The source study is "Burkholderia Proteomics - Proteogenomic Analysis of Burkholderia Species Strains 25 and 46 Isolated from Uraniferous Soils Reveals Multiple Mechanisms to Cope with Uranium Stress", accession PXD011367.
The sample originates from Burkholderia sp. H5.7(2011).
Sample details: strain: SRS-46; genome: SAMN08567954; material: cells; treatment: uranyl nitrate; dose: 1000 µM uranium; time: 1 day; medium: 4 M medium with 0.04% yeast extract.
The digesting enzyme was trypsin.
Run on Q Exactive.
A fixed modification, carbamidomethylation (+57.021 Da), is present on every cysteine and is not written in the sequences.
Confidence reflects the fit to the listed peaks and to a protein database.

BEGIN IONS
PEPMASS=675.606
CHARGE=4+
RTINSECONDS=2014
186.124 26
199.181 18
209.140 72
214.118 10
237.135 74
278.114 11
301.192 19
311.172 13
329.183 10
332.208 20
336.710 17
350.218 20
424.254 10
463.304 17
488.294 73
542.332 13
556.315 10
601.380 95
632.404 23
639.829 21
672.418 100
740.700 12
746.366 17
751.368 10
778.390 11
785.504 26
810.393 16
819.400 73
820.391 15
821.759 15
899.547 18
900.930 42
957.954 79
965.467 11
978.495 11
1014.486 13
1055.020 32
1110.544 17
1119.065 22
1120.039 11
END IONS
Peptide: HVLIQGNTDERGTSEYNLALGQKR, very likely, 90%
Mods: none
Molecular formula: C114H187N37O39
Matched intensity: 80%
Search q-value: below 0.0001
Annotated peaks: 672.418 -> y6, 601.380 -> y5, 957.954 -> b17^2, 237.135 -> b2, 488.294 -> y4, 819.400 -> b15^2, 209.140 -> a2, 900.930 -> b16^2, 1055.020 -> y19^2, 785.504 -> y7, 1119.065 -> y20^2, 332.208 -> b3-H2O, 350.218 -> b3, 301.192 -> y5^2, 899.547 -> y8, 463.304 -> b4, 1110.544 -> y20-NH3^2, 336.710 -> y6^2, 746.366 -> y20^3, 810.393 -> b15-H2O^2, 821.759 -> y22^3, 1014.486 -> b18^2, 278.114 -> int YN, 978.495 -> b9